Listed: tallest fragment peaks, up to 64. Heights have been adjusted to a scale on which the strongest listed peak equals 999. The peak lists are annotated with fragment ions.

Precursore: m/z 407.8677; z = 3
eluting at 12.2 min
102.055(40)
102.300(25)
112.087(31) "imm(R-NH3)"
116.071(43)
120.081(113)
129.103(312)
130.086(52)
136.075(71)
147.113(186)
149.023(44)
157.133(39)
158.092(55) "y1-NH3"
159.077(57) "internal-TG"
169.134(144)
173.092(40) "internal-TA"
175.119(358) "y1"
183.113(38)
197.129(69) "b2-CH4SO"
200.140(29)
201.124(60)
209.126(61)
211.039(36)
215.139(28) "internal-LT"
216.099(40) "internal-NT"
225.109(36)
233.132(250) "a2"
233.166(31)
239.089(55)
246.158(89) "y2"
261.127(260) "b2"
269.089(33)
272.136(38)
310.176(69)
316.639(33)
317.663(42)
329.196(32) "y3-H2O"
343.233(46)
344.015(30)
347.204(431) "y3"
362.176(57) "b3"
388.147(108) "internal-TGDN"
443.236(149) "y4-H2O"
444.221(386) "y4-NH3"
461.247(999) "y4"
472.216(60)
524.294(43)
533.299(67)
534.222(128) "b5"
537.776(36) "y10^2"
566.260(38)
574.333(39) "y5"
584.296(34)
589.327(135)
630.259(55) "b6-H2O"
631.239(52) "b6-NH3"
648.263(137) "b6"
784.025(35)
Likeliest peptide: M(ox)LTGDNINTAR
Conf.: firm
Monoisotopic mass: 1220.5819 Da | Bond coverage: 9 of 10 | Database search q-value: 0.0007 | Species: Clostridioides difficile | Observed mass: 1220.581 Da

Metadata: This one is from Clostridioides difficile 630. Recorded for this sample: strain: 630Δerm; genotype: wild type; material: cells; medium: brain heart infusion; treatment: none (control, before nisin); time: 0 min; extract: membrane fraction; method: Q Exactive, top10 DDA. Peptides were produced with trypsin as the protease. The peptide ions were fragmented by HCD.